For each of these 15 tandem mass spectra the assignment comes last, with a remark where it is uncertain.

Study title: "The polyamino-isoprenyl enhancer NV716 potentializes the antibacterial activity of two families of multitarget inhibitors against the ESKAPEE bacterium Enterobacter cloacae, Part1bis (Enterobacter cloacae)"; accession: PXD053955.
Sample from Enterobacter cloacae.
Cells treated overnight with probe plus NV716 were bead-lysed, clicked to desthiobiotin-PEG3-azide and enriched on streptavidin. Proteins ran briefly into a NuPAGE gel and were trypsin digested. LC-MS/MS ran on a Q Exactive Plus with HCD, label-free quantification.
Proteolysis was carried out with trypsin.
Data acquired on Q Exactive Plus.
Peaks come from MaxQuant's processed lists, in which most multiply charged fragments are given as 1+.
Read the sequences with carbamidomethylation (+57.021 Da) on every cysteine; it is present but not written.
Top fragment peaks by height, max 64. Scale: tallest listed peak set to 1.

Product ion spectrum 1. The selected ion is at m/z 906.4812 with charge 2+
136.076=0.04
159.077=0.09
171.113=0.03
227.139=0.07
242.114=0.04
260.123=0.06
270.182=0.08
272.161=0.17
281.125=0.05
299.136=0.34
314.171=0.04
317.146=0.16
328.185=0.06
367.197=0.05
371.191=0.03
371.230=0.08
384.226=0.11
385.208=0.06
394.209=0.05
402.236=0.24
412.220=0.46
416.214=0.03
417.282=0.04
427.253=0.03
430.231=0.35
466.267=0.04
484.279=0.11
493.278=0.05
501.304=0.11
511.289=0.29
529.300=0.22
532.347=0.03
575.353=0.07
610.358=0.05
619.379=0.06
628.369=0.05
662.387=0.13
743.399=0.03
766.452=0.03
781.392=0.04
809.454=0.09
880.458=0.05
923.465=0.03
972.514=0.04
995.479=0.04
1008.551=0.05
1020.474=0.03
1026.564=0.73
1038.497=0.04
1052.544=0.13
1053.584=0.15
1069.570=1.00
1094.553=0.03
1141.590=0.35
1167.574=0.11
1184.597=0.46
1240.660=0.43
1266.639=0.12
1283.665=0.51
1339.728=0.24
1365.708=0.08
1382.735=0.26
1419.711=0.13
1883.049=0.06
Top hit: SATGLVVDPYFSGTK[Carbamyl]VK
Certainty: 85%
Interpreted peaks:
  417.28 y3
  575.35 y5
  662.39 y6
  809.45 y7
  972.51 y8
  1069.57 y9
  1184.60 y10
  1283.67 y11
  1382.74 y12
  159.08 b2
  260.12 b3
  317.15 b4
  430.23 b5
  529.30 b6
  628.37 b7
  743.40 b8
  501.30 y4-NH3
  1052.54 y9-NH3
  1167.57 y10-NH3
  1266.64 y11-NH3
  1365.71 y12-NH3
  242.11 b3-H2O
  299.14 b4-H2O
  412.22 b5-H2O
  511.29 b6-H2O
  610.36 b7-H2O
  402.24 a5
  171.11 internal-GL
  270.18 internal-GLV
  272.16 internal-TGL
  314.17 internal-VVD
  371.23 internal-TGLV
  427.25 internal-LVVD
  136.08 imm. Y

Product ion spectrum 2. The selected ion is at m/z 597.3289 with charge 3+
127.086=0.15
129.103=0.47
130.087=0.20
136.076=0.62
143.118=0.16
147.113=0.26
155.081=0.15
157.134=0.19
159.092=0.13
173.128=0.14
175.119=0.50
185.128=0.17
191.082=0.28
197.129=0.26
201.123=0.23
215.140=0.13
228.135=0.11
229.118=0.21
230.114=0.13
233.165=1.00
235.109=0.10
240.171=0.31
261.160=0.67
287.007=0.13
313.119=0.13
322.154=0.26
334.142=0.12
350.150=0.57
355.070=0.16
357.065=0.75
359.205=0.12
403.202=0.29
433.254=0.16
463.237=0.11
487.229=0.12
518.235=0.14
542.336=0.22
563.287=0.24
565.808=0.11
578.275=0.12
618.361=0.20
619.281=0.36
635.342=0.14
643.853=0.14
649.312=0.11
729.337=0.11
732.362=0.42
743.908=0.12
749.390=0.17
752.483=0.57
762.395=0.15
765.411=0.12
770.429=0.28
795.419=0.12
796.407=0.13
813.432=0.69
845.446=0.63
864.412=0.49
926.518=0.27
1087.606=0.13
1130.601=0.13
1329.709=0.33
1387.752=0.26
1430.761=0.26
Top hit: FLVTGAAGFIGSHVSK[Carbamyl]R
Certainty: 90%
Interpreted peaks:
  175.12 y1
  433.25 y3
  813.43 y7
  926.52 y8
  1130.60 y10
  565.81 y10++
  1329.71 y13
  1430.76 y14
  765.41 y15++
  261.16 b2
  795.42 y7-H2O
  796.41 y7-NH3
  233.17 a2
  230.11 internal-TGA

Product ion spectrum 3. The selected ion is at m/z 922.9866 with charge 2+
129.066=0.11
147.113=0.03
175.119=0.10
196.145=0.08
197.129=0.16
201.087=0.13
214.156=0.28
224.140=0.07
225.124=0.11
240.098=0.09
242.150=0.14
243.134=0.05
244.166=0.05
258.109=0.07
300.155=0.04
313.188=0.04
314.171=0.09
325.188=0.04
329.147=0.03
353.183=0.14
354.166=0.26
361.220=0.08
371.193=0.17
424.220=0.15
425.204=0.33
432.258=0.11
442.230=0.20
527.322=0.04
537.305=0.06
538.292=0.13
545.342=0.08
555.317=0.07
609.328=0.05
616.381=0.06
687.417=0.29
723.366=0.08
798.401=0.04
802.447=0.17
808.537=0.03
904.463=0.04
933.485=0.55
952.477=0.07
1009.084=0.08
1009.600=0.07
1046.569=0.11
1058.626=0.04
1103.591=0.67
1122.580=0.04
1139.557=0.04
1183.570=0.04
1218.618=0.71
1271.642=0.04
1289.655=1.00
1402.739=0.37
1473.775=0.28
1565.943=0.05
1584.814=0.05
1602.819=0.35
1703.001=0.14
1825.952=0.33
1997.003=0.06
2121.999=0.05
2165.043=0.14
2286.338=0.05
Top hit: QIEALADGIMDAALASVR as its M+1 isotope
Certainty: 99%
Interpreted peaks:
  175.12 y1
  361.22 y3
  432.26 y4
  545.34 y5
  616.38 y6
  687.42 y7
  802.45 y8
  933.49 y9
  1046.57 y10
  1103.59 y11
  1218.62 y12
  1289.66 y13
  1402.74 y14
  1473.78 y15
  1602.82 y16
  242.15 b2
  371.19 b3
  442.23 b4
  555.32 b5
  798.40 b8
  1271.64 y13-H2O
  1584.81 y16-H2O
  224.14 b2-H2O
  225.12 b2-NH3
  353.18 b3-H2O
  354.17 b3-NH3
  424.22 b4-H2O
  425.20 b4-NH3
  537.31 b5-H2O
  538.29 b5-NH3
  609.33 b6-NH3
  723.37 b7-H2O
  214.16 a2
  527.32 a5
  201.09 internal-EA
  243.13 internal-IE
  258.11 internal-DAA
  300.16 internal-LAD
  314.17 internal-IEA

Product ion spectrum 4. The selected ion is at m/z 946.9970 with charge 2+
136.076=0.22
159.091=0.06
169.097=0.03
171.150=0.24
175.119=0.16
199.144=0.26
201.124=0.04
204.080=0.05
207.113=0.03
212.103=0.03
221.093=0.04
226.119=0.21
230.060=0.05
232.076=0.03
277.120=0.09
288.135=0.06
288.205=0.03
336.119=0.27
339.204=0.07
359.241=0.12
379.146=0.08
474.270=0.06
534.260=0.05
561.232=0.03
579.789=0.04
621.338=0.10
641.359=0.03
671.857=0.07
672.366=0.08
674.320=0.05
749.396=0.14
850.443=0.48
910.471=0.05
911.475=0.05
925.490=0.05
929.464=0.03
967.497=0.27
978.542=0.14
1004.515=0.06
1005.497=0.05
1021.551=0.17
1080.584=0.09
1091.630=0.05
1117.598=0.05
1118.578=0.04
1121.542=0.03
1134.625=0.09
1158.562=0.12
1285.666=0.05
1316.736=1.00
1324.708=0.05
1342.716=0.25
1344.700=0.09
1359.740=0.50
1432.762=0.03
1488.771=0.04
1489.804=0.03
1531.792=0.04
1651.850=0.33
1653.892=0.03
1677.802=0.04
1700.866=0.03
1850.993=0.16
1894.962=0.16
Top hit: VVYGDPQLK[Carbamyl]TQFDAIR
Certainty: 90%
Interpreted peaks:
  175.12 y1
  288.21 y2
  359.24 y3
  474.27 y4
  621.34 y5
  749.40 y6
  850.44 y7
  1021.55 y8
  1134.63 y9
  1359.74 y11
  1531.79 y13
  199.14 b2
  534.26 b5
  1004.52 y8-NH3
  1117.60 y9-NH3
  1342.72 y11-NH3
  671.86 y11-NH3++
  1700.87 b15-H2O
  171.15 a2
  221.09 internal-YG
  226.12 internal-PQ
  336.12 internal-YGD
  339.20 internal-PQL
  136.08 imm. Y
  672.37 y11-NH3++ isotope

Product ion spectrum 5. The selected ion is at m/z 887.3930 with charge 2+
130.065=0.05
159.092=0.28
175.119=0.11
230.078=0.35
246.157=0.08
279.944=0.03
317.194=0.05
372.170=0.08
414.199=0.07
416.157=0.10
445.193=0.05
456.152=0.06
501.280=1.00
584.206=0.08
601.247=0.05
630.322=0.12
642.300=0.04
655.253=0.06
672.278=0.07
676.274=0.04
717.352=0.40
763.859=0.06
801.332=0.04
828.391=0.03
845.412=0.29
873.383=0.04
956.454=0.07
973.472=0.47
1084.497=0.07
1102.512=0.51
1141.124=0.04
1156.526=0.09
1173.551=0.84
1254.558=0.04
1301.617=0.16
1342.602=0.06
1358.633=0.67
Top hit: NN[Deamidated]WGQAEQQSEPSAAR
Certainty: 60%
Could also be: N[Deamidated]NWGQAEQQSEPSAAR (40%)
Interpreted peaks (top candidate):
  175.12 y1
  246.16 y2
  317.19 y3
  501.28 y5
  630.32 y6
  717.35 y7
  845.41 y8
  973.47 y9
  1102.51 y10
  1173.55 y11
  1301.62 y12
  1358.63 y13
  230.08 b2
  416.16 b3
  672.28 b6
  828.39 y8-NH3
  956.45 y9-NH3
  1084.50 y10-H2O
  1156.53 y11-NH3
  642.30 y12-H2O++
  763.86 y14-H2O++
  456.15 b4-NH3
  584.21 b5-NH3
  655.25 b6-NH3
  372.17 internal-WGQ
  159.09 imm. W

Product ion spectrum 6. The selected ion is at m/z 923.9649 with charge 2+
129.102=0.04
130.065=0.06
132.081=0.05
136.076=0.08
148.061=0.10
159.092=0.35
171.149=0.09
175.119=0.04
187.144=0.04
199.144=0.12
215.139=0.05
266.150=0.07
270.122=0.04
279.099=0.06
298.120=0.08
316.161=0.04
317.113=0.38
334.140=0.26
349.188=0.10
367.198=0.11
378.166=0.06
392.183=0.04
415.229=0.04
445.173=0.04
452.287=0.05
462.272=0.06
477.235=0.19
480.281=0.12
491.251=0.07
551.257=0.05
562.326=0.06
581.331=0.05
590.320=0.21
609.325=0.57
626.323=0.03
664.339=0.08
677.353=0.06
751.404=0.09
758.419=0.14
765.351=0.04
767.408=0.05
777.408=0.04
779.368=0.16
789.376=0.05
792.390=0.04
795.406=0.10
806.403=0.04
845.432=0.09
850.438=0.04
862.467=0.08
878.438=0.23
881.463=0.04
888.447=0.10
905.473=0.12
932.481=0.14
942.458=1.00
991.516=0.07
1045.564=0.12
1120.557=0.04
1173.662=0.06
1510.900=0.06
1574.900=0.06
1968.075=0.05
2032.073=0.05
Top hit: no peptide assigned

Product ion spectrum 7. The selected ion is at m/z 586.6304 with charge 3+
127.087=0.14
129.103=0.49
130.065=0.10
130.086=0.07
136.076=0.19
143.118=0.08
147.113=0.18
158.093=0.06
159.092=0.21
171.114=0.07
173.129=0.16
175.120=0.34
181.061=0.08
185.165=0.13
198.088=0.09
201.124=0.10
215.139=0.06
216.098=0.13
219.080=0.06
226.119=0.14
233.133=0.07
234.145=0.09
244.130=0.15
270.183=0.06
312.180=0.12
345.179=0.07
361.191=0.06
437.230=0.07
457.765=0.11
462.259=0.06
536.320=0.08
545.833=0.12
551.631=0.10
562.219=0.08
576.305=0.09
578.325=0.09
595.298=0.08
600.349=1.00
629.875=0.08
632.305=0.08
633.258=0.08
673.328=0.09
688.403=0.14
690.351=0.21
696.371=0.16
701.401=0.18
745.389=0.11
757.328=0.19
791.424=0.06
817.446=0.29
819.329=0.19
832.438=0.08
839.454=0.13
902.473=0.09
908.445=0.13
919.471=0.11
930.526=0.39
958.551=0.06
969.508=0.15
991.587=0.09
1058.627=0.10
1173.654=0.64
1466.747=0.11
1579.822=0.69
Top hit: AGHK[Carbamyl]ASLMSMTPTLNR
Certainty: 25%
Could also be: [Carbamyl]-AGHKASLMSMTPTLNR (10%)
Interpreted peaks (top candidate):
  175.12 y1
  600.35 y5
  701.40 y6
  832.44 y7
  919.47 y8
  437.23 b4
  595.30 b6
  158.09 y1-NH3
  908.45 b9-H2O

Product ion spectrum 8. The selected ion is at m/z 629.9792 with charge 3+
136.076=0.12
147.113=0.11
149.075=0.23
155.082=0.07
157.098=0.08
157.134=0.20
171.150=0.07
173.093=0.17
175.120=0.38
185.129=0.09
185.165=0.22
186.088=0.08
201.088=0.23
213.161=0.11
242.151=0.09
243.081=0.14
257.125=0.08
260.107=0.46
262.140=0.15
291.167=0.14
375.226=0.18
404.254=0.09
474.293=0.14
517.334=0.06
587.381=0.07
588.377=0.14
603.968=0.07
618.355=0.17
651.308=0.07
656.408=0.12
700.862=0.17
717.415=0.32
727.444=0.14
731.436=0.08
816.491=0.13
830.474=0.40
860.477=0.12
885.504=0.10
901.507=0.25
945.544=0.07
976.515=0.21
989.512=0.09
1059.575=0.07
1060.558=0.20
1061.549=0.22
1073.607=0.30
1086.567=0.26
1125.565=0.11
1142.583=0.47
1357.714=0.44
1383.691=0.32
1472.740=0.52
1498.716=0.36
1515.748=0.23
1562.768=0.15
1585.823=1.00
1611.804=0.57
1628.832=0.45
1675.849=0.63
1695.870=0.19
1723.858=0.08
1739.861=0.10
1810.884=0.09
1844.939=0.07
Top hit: MQIDSK[Carbamyl]PEELDRLDR
Certainty: 40%
Interpreted peaks:
  175.12 y1
  1142.58 y9
  700.86 y11++
  1515.75 y12
  1628.83 y13
  260.11 b2
  1125.57 y9-NH3
  1383.69 y11-NH3
  1498.72 y12-NH3
  1611.80 y13-NH3
  1739.86 y14-NH3
  243.08 b2-NH3

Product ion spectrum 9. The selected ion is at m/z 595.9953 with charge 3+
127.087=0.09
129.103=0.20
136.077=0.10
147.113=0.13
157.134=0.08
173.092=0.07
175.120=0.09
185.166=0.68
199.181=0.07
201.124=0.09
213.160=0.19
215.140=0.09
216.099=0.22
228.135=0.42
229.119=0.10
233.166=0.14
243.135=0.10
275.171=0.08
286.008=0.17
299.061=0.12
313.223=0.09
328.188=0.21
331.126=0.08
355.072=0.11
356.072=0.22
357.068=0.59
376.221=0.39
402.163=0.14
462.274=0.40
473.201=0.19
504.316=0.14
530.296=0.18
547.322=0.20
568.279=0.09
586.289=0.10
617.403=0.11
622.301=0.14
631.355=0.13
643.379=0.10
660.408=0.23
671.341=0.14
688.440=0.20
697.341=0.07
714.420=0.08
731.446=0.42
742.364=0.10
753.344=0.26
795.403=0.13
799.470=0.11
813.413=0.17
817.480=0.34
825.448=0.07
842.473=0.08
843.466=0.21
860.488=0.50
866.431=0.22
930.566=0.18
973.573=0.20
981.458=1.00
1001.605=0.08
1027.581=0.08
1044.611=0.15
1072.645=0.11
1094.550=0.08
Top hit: GGLIDSQAAIEALK[Carbamyl]TQK
Certainty: 90%
Interpreted peaks:
  147.11 y1
  275.17 y2
  376.22 y3
  547.32 y4
  660.41 y5
  731.45 y6
  860.49 y7
  973.57 y8
  1044.61 y9
  228.14 b3
  671.34 b7
  813.41 b9
  129.10 y1-H2O
  530.30 y4-NH3
  643.38 y5-NH3
  714.42 y6-NH3
  842.47 y7-H2O
  843.47 y7-NH3
  1027.58 y9-NH3
  795.40 b9-H2O
  331.13 internal-DSQ
  402.16 internal-DSQA

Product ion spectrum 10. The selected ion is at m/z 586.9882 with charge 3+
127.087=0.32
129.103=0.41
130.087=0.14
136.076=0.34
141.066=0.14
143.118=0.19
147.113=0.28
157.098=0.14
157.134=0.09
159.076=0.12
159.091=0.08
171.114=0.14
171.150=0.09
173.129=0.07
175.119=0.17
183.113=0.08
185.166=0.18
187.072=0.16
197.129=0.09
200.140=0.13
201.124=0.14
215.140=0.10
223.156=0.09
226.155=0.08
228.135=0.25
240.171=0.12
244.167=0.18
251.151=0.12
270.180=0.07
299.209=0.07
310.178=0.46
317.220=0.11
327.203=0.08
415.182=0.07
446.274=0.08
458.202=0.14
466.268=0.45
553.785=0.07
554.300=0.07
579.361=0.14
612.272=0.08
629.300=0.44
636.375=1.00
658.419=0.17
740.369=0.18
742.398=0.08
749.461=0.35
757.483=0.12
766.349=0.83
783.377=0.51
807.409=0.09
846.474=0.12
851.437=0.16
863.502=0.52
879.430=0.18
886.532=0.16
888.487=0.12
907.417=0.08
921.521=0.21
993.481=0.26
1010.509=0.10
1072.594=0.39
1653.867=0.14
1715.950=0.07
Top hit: ADDRPGK[Carbamyl]INLGIGVYK
Certainty: 90%
Interpreted peaks:
  147.11 y1
  310.18 y2
  466.27 y4
  636.38 y6
  749.46 y7
  863.50 y8
  187.07 b2
  458.20 b4
  612.27 b6
  783.38 b7
  1010.51 b9
  129.10 y1-H2O
  130.09 y1-NH3
  846.47 y8-NH3
  766.35 b7-NH3
  879.43 b8-NH3
  993.48 b9-NH3
  553.79 b10-NH3++
  159.08 a2
  143.12 internal-LG-CO
  157.10 internal-GV
  171.11 internal-LG
  200.14 internal-IN-CO
  228.14 internal-IN
  270.18 internal-IGV
  327.20 internal-GIGV
  136.08 imm. Y

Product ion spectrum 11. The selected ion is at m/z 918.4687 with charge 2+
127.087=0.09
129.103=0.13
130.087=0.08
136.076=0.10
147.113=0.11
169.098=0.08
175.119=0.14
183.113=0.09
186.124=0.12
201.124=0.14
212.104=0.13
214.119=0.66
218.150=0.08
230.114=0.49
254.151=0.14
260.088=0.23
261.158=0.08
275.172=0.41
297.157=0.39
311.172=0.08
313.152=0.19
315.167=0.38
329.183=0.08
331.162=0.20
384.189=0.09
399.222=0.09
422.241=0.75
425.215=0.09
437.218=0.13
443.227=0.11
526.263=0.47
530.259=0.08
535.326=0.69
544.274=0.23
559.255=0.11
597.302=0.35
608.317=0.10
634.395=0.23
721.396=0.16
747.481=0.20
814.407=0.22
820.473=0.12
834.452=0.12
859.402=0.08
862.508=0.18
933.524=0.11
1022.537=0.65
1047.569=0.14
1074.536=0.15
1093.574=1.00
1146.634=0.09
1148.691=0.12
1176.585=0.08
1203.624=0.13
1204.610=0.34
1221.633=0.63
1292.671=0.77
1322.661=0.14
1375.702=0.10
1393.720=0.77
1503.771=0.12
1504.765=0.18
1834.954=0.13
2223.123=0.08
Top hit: [Carbamyl]-AVTQTAQACDLVIFGAK
Certainty: 85%
Interpreted peaks:
  147.11 y1
  218.15 y2
  275.17 y3
  422.24 y4
  535.33 y5
  634.40 y6
  747.48 y7
  862.51 y8
  1022.54 y9
  1093.57 y10
  1221.63 y11
  1292.67 y12
  1393.72 y13
  214.12 b2
  315.17 b3
  443.23 b4
  544.27 b5
  814.41 b8
  129.10 y1-H2O
  130.09 y1-NH3
  201.12 y2-NH3
  1203.62 y11-H2O
  1204.61 y11-NH3
  1375.70 y13-H2O
  1503.77 y14-H2O
  297.16 b3-H2O
  425.22 b4-H2O
  526.26 b5-H2O
  597.30 b6-H2O
  186.12 a2
  212.10 internal-TQ-H2O
  230.11 internal-TQ
  261.16 internal-IF
  311.17 internal-VTQ-H2O
  313.15 internal-TQT-H2O
  329.18 internal-VTQ
  331.16 internal-TQT
  1504.77 y14-H2O isotope

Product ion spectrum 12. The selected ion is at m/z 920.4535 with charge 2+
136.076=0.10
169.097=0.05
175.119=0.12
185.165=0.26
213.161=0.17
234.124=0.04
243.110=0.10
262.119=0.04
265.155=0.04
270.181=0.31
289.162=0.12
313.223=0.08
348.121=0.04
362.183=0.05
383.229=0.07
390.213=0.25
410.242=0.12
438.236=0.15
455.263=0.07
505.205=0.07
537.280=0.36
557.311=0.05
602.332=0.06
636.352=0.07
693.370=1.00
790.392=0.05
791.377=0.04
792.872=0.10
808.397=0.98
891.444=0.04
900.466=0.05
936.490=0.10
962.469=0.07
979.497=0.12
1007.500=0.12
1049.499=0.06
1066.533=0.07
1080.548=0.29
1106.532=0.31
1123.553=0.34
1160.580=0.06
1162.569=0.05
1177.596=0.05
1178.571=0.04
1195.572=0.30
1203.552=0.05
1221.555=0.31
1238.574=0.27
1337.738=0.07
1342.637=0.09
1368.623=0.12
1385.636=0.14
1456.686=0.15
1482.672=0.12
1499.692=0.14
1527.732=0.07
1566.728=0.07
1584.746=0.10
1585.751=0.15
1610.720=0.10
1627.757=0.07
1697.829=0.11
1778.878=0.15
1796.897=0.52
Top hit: VLGANFDGSK[Carbamyl]NGVFTDR
Certainty: 90%
Interpreted peaks:
  175.12 y1
  808.40 y7
  979.50 y8
  1066.53 y9
  1123.55 y10
  1238.57 y11
  1385.64 y12
  1499.69 y13
  1627.76 y15
  213.16 b2
  270.18 b3
  455.26 b5
  602.33 b6
  790.39 y7-H2O
  791.38 y7-NH3
  962.47 y8-NH3
  1049.50 y9-NH3
  1106.53 y10-NH3
  1221.56 y11-NH3
  1368.62 y12-NH3
  1482.67 y13-NH3
  1610.72 y15-NH3
  438.24 b5-NH3
  185.17 a2
  234.12 internal-NF-CO
  243.11 internal-GAN
  262.12 internal-NF

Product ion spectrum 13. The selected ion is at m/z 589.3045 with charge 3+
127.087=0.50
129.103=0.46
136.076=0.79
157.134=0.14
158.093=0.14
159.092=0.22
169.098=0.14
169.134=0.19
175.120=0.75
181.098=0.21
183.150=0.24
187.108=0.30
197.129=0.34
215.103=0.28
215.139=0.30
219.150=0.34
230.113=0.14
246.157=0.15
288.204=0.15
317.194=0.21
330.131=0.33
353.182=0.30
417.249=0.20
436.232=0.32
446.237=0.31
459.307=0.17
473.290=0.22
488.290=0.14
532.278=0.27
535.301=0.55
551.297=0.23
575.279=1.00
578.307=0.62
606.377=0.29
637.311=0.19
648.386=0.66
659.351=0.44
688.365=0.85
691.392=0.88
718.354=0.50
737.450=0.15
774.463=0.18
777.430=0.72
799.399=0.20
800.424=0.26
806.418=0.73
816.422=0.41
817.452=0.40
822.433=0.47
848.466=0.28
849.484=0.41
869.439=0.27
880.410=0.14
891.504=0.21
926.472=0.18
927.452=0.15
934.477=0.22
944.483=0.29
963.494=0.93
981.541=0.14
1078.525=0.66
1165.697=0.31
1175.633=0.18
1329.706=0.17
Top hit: LHQQALMQQIEEAAR
Certainty: 75%
Could also be: QHQLALMQQIEEAAR (20%)
Interpreted peaks (top candidate):
  175.12 y1
  246.16 y2
  317.19 y3
  446.24 y4
  575.28 y5
  688.37 y6
  816.42 y7
  944.48 y8
  578.31 b5
  691.39 b6
  822.43 b7
  158.09 y1-NH3
  799.40 y7-NH3
  926.47 y8-H2O
  927.45 y8-NH3
  330.13 internal-EEA

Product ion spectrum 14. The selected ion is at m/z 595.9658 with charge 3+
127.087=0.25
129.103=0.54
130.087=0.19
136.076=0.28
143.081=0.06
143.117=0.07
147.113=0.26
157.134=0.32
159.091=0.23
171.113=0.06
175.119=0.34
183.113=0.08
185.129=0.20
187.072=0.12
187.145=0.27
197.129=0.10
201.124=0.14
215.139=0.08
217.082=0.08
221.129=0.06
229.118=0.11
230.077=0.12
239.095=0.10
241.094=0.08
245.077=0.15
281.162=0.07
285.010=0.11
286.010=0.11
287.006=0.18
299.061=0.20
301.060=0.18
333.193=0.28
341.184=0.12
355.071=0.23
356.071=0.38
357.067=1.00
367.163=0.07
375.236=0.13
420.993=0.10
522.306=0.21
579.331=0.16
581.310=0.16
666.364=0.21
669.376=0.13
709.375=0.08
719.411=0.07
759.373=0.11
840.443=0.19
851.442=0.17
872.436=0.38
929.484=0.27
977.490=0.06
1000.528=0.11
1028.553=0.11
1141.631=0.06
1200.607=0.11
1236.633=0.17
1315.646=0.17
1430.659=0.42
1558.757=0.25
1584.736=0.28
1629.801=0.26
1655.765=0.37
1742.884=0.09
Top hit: LAK[Carbamyl]DDAEKYQTFWK
Certainty: 90%
Interpreted peaks:
  147.11 y1
  333.19 y2
  581.31 y4
  709.38 y5
  872.44 y6
  1000.53 y7
  1200.61 y9
  1315.65 y10
  1430.66 y11
  185.13 b2
  129.10 y1-H2O
  130.09 y1-NH3
  1584.74 y12-NH3
  1655.77 y13-NH3
  157.13 a2
  136.08 imm. Y
  159.09 imm. W

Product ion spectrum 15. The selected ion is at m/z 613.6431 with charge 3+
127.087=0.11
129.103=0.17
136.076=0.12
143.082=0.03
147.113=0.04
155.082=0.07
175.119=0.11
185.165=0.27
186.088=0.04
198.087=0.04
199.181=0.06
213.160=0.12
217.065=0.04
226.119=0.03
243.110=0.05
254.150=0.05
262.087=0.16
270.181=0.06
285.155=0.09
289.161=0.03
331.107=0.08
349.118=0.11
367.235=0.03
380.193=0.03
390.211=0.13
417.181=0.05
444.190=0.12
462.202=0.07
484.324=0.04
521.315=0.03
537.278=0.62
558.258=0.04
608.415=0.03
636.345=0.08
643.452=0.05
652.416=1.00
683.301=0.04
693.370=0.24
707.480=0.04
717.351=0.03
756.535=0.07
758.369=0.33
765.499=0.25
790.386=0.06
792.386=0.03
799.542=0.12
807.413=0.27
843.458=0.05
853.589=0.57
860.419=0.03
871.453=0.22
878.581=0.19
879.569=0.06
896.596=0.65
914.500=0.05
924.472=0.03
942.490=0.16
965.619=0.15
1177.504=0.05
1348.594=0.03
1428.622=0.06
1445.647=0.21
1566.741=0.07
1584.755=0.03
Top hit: VLGANFDGSK[Carbamyl]NGVFTNR
Certainty: 90%
Interpreted peaks:
  175.12 y1
  289.16 y2
  390.21 y3
  537.28 y4
  636.35 y5
  693.37 y6
  807.41 y7
  213.16 b2
  270.18 b3
  717.35 b7
  790.39 y7-NH3
  185.17 a2
  243.11 internal-GAN